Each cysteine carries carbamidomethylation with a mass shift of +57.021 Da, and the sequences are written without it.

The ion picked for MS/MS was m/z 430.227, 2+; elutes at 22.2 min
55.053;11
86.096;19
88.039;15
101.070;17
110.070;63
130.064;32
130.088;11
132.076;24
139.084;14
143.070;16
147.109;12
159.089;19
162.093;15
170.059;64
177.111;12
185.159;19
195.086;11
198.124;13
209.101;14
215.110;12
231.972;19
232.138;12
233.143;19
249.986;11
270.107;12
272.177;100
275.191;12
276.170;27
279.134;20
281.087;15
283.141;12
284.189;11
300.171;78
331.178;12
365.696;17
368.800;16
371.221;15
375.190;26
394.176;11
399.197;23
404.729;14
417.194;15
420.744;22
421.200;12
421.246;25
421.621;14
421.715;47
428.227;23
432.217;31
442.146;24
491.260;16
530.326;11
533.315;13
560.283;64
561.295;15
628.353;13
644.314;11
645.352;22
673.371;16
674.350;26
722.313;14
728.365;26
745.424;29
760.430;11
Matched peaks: 86.096 [imm(L/I)], 101.070 [imm(Q)], 159.089 [imm(W)], 215.110 [y2-NH3], 232.138 [y2], 272.177 [a2], 300.171 [b2], 421.715 [p-NH3²⁺], 428.227 [b3], 432.217 [y4], 560.283 [y5], 673.371 [y6]
First choice: WIQEAGR (0.95)
Mods: none; Molecular formula: C38H58N12O11; Calculated mass: 858.4348 Da; Intensity explained: 31%; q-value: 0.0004; Observed mass: 858.439 Da

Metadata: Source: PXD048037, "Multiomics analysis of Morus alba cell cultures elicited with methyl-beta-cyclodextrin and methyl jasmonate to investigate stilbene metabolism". The sample was obtained from Morus alba. Lyophilized cells washed, phenol protein extraction, methanol/ammonium acetate precipitation, trypsin digestion, C18 cleanup; Agilent 1290 UHPLC with AdvanceBio Peptide mapping column, 3-40% ACN gradient, 6550 iFunnel Q-TOF, Auto MS/MS top 20, label-free. Recorded for this sample: material: suspension culture cells; extract: total protein, phenol extraction, tryptic digest. Proteins were digested with trypsin. MS2 spectra: CID, acquired on 6550 iFunnel Q-TOF LC/MS.